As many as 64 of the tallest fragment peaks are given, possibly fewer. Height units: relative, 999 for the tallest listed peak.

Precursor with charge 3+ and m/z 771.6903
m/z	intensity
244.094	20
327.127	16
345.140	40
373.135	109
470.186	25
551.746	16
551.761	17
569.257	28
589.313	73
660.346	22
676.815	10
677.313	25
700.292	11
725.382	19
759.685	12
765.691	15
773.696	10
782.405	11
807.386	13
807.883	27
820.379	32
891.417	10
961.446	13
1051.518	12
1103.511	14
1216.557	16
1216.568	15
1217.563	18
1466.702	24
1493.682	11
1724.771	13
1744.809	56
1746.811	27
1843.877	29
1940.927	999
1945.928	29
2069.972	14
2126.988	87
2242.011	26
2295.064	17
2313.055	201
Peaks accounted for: {"244.09": "b3", "345.14": "a4", "373.14": "b4", "470.19": "b5", "551.76": "y11++", "569.26": "b6", "589.31": "y5", "660.35": "y6", "677.31": "y14++", "700.29": "b7", "725.38": "int PVMFLH", "765.69": "precursor-H2O+++", "807.39": "y16++", "820.38": "y7", "891.42": "y8", "1216.56": "y13", "1217.56": "y13 13C", "1466.70": "y15", "1493.68": "b16", "1744.81": "y17", "1843.88": "y18", "1940.93": "y19", "2069.97": "y20", "2126.99": "y21", "2242.01": "y22", "2313.06": "precursor"}
Sequence: ADGEPVMFLHGGPGGAC[Carbamidomethyl]APVMSR - very strong, 99%
Modified residues: carbamidomethylation on C17
Precursor error: -0.4 ppm
Intensity explained: 89%
From protein: Proline iminopeptidase (CCNA_01567, A0A0H3C8E6)
Position in protein: 47-69
Order not shown by the fragments: P13-G15, P19-R23

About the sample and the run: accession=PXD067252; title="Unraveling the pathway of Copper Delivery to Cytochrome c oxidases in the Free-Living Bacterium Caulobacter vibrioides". The sample material stems from Caulobacter vibrioides NA1000. The proteins were cleaved with trypsin. Acquired on timsTOF Pro.